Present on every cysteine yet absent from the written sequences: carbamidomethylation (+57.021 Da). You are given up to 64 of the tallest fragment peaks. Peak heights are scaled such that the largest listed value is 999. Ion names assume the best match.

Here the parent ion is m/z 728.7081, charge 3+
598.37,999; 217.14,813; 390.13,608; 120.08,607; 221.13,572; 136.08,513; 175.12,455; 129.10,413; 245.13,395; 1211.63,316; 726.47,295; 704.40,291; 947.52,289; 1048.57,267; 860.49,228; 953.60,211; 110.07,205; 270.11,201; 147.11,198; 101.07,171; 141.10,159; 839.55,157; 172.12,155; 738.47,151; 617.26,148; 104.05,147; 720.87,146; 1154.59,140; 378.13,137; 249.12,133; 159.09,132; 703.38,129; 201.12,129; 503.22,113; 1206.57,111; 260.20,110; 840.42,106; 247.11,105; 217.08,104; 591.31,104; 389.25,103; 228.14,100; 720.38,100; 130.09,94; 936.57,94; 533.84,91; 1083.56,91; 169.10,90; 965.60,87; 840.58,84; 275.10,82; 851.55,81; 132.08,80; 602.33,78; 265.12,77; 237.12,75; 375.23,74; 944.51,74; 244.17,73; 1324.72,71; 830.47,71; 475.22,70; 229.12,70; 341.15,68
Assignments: 175.12 (y1); 602.33 (y6); 703.38 (y7); 1083.56 (y11); 1154.59 (y12); 1324.72 (y14); 169.10 (b2); 341.15 (b4); 141.10 (a2); 110.07 (imm(H)); 136.08 (imm(Y))
Assignment: APGDTAALYGIAGSVHTAGLADR [90%]
Modifications: none | Formula: C94H150N28O32 | Calculated monoisotopic mass: 2183.0971 Da | Precursor mass error: +2.5 ppm | Intensity explained: 16% | Bonds covered: 8 of 22

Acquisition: The material is from Candida albicans. Sample conditions: material: isolated mitochondria; extract: FASP trypsin digest. The protein sample was treated with trypsin for digestion. For these measurements the instrument was LTQ Orbitrap Elite and fragmentation was done by HCD.